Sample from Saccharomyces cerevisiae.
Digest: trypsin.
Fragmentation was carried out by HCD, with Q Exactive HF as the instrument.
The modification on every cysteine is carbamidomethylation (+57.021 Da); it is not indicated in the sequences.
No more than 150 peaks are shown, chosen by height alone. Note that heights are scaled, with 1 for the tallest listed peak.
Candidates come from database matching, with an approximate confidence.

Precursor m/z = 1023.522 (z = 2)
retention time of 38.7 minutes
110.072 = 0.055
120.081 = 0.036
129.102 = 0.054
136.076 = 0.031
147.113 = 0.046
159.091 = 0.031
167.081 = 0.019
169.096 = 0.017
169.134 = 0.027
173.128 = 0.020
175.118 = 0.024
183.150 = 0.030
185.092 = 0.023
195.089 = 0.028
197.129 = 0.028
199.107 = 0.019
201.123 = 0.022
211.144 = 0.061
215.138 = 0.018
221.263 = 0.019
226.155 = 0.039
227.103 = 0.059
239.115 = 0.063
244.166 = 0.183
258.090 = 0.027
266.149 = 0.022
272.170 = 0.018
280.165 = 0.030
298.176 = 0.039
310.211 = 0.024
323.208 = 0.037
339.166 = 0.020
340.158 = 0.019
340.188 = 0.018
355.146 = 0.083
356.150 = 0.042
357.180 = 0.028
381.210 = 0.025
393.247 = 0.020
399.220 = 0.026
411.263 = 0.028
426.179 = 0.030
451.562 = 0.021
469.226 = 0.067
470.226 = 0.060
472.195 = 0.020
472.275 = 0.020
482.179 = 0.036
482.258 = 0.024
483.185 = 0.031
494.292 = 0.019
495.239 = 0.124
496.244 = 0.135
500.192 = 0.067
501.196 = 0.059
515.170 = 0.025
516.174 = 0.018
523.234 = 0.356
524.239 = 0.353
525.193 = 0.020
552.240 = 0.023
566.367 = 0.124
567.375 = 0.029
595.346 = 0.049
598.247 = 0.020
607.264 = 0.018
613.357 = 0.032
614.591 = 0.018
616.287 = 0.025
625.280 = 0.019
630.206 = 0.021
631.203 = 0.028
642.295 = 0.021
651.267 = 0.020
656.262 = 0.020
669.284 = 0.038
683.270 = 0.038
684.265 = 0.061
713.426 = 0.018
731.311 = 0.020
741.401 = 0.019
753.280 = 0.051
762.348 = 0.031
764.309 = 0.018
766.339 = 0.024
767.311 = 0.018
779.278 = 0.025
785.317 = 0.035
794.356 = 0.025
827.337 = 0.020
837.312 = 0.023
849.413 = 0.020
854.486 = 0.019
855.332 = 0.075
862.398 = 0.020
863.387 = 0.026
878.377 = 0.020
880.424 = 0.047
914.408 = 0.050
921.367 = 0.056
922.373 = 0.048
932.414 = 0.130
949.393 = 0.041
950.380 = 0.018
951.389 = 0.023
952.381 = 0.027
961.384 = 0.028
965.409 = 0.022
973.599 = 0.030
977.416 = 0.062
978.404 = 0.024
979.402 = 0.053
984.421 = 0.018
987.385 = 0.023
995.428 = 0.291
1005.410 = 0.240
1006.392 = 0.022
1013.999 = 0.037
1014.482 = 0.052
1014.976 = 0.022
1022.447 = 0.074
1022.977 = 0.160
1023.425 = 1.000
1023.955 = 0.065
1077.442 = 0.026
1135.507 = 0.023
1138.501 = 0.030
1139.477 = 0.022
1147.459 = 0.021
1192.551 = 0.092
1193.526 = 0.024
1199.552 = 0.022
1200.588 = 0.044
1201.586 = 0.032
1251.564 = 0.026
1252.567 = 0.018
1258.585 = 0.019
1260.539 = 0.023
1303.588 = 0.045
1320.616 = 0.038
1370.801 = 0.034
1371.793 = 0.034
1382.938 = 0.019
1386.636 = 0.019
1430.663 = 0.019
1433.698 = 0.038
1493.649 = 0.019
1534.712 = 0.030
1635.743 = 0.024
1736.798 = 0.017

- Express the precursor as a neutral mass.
  2045.029 Da, found by subtracting 1.00728 from the m/z and multiplying the difference by 2.

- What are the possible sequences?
  IPVTTTLQGLGSFDQEDPK - 99%

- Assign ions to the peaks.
  immonium F: 120.081
y1-H2O: 129.102
y1: 147.113
a2: 183.150
b2: 211.144
y2-H2O: 226.155
y2: 244.166
internal-PVT-H2O: 280.165
internal-PVT: 298.176
b3: 310.211
b4-H2O: 393.247
b4: 411.263
y4-H2O: 470.226
b5-H2O: 494.292
b6-H2O: 595.346
b6: 613.357
y5: 616.287
y6: 731.311
b8: 854.486
y7: 878.377
y8: 965.409
y9-NH3: 1005.410
y10: 1135.507
y11: 1192.551
y12-NH3: 1303.588
y12: 1320.616
y13: 1433.698
y14: 1534.712

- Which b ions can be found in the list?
  b2, b3, b4, b6 and b8.

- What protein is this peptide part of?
  Acetolactate synthase catalytic subunit, mitochondrial (ILV2, P07342), residues 329 to 347.